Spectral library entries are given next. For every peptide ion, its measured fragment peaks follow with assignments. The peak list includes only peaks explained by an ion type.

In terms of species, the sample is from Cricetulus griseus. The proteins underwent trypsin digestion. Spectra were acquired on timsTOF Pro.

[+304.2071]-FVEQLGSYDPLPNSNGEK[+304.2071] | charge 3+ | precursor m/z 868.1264
[136.08, 24] = imm. Y
[423.15, 8] = int. GSYD
[451.32, 7] = y1
[516.28, 5] = y7-H2O 2+
[516.77, 7] = y7-NH3 2+
[551.35, 7] = b2
[580.36, 5] = y2
[637.38, 12] = y3
[680.39, 10] = b3
[687.86, 2] = y10 2+
[751.42, 8] = y4
[808.45, 29] = b4
[838.46, 12] = y5
[921.53, 15] = b5
[952.50, 5] = y6
[978.56, 9] = b6
[1031.54, 2] = y7-H2O
[1032.53, 5] = y7-NH3
[1049.55, 100] = y7
[1065.59, 7] = b7
[1162.65, 7] = y8
[1259.69, 18] = y9
[1325.66, 7] = b9-H2O
[1343.68, 8] = b9
Estimated probability: 0.99